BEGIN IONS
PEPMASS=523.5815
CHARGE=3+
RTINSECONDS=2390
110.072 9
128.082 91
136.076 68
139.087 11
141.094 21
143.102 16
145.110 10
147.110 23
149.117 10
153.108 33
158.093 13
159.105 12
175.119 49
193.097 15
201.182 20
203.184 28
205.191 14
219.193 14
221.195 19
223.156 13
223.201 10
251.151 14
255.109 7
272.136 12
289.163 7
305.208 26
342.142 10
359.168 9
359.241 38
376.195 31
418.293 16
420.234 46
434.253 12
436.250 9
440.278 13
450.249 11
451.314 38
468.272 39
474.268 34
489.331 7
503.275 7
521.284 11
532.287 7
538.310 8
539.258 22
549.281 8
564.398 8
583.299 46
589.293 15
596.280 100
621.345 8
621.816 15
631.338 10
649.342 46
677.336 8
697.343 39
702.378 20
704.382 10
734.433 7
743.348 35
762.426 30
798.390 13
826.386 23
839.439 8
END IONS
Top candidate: [iTRAQ8plex]-YDNEFGYSNR
Confidence: secure
Runners-up: none in contention
Molecular formula: C62[13C]7H97N18[15N]O23
Calculated monoisotopic mass: 1567.7210 Da
Mass error: +1.1 ppm
Intensity explained: 38%
Cleavages seen: 9 of 9
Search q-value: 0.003
Measured neutral mass: 1567.723 Da
Specificity: one end was not made by the enzyme
Order taken from the database: none
Ions assigned: 175.119 = y1, 289.163 = y2, 376.195 = y3, 539.258 = y4, 596.280 = y5, 743.348 = y6, 468.272 = b1, 583.299 = b2, 697.343 = b3, 826.386 = b4, 158.093 = y1-NH3, 272.136 = y2-NH3, 359.168 = y3-NH3, 440.278 = a1, 798.390 = a4, 136.076 = imm(Y)

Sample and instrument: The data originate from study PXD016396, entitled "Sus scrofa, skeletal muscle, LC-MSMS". organism=Sus scrofa domesticus. Sample conditions: run type: fraction series; strain: Duroc x Landrace x Large White crossbred; material: longissimus dorsi skeletal muscle; multiplexed diets: control (1.31% lysine), lysine deficiency (0.83% lysine), lysine rescue, pooled reference; fraction: 8. Proteolytic enzyme: trypsin. Mass spectrometer Orbitrap Fusion, fragmentation HCD.